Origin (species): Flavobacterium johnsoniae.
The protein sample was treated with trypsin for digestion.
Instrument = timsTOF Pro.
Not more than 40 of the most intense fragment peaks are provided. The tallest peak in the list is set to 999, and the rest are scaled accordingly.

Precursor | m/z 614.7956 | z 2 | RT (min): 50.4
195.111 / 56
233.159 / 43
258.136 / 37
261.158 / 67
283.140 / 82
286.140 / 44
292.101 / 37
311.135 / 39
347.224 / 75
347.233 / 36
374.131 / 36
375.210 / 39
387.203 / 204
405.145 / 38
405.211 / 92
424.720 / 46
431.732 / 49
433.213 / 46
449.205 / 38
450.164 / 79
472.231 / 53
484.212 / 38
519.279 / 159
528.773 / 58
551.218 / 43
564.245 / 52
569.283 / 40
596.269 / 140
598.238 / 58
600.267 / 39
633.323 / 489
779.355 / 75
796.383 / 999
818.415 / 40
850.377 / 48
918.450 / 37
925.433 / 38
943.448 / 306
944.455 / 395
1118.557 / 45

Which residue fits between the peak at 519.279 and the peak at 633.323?
Gap of 114.044 observed, consistent with residue mass 114.043 for asparagine (N).

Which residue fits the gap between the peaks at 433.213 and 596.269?
Spacing 163.056 -> tyrosine (Y), residue mass 163.063.

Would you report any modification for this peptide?
No.

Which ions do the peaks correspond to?
286.140 b3
347.233 y3
405.211 a4
433.213 b4
450.164 YNGD internal
472.231 y8++
519.279 y5
528.773 y9++
596.269 b5
633.323 y6
779.355 y7-NH3
796.383 y7
925.433 y8-H2O
943.448 y8

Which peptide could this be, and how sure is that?
GDLFYNGDISK
Est. probability: 0.99

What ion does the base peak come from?
That's y7 at m/z 796.383, in other words the last 7 residues (YNGDISK), charge 1+.

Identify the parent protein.
Starch-binding associating with outer membrane (SAMN05444388_10230, A0A1M5IBU1), residues 191 to 201.